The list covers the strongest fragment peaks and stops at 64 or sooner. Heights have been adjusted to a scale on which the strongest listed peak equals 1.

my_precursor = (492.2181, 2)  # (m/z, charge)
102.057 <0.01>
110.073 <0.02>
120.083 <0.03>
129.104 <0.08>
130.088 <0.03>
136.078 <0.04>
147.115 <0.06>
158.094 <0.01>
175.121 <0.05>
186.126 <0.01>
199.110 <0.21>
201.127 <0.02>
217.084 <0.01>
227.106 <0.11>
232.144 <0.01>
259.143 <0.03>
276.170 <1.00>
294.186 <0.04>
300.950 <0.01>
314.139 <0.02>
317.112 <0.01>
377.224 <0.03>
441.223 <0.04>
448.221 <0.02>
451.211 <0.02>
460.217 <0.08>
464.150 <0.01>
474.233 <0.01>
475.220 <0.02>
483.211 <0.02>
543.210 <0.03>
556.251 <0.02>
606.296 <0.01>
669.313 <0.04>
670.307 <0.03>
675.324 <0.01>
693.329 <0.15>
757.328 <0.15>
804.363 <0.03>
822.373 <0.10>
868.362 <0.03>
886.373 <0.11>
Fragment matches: y(1) +K 147.115, y(2) +F 294.186, y(3) +M[Oxidation] 441.223, y(4) +D 556.251, y(6) +SN 757.328, y(7) +E 886.373, b(2) +PE 227.106, b(3) +S 314.139, b(5) +ND 543.210, y(1)-H2O 129.104, y(1)-NH3 130.088, y(3)-CH4SO 377.224, y(5)-CH4SO 606.296, y(6)-CH4SO 693.329, y(7)-CH4SO 822.373, y(7)-H2O 868.362, a(2) 199.110, p-CH4SO++ 460.217, p-H2O++ 483.211, SND internal 317.112, SNDM[Oxidation] internal 464.150, imm. E 102.057, imm. F 120.083
Peptide: PESNDM[Oxidation]FK (99%)
Mods: oxidation on M6
Chemical formula: C41H62N10O16S
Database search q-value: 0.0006
Protein: UPF0342 protein RAK27_15575 (RAK27_15575, A0AAW9JTA1)
Species: Carnobacterium maltaromaticum
Neutral mass: 982.422 Da
Specificity: one end was not made by the enzyme
Order not shown by the fragments: none

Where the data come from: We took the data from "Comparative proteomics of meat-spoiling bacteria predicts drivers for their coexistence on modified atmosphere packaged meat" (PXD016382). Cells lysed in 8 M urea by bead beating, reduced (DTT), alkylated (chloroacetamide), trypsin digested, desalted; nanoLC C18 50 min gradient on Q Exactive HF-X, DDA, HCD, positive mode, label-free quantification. Cleaved with trypsin. Setup: Q Exactive HF-X, HCD.